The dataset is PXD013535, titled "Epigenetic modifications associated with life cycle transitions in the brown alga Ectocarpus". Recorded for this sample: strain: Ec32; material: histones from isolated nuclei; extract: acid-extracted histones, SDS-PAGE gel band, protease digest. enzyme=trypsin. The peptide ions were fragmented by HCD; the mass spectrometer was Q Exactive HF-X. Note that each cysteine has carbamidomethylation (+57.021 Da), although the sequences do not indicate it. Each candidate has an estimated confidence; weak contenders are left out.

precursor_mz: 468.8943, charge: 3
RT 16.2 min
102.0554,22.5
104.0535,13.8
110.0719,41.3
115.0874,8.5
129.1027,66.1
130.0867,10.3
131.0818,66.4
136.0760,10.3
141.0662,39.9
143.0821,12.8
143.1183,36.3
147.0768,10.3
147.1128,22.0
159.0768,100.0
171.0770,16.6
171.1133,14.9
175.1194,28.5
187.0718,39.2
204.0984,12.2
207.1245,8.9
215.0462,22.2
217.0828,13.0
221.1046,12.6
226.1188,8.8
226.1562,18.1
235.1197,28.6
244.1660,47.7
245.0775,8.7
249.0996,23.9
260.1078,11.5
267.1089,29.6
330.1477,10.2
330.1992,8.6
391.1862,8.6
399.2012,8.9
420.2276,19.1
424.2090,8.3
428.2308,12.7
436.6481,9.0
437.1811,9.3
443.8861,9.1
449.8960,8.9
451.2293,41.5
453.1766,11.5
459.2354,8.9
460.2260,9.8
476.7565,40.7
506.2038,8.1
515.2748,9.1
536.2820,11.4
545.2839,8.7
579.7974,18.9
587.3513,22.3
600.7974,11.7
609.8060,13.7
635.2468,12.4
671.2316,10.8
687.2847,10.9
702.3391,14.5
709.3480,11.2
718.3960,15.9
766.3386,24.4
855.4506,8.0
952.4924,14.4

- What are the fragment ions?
  y1 +K = 147.1128 | y2 +P = 244.1660 | y5 +SQK = 587.3513 | y6 +M = 718.3960 | y7 +H = 855.4506 | y7^2+ = 428.2308 | y8 +P = 952.4924 | y8^2+ = 476.7565 | y9^2+ +H = 545.2839 | y10^2+ +E = 609.8060 | b2 +GE = 187.0718 | b4 +EH = 453.1766 | b6 +PH = 687.2847 | y1-18 = 129.1027 | y1-17 = 130.0867 | y2-18 = 226.1562 | y9-18^2+ = 536.2820 | y10-18^2+ = 600.7974 | a2 = 159.0768 | internal PHMSQK = 709.3480 | E immonium = 102.0554 | M immonium = 104.0535 | H immonium = 110.0719

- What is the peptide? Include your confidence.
  GEEHPHMSQKPK
Est. probability: 0.99

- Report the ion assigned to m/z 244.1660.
  m/z 244.1660 is y2: the last 2 residues (PK), charge 1+.

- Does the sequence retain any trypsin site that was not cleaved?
  None were missed.

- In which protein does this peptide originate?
  Large ribosomal subunit protein uL13c (rpl13, D1J730), residues 128 to 139.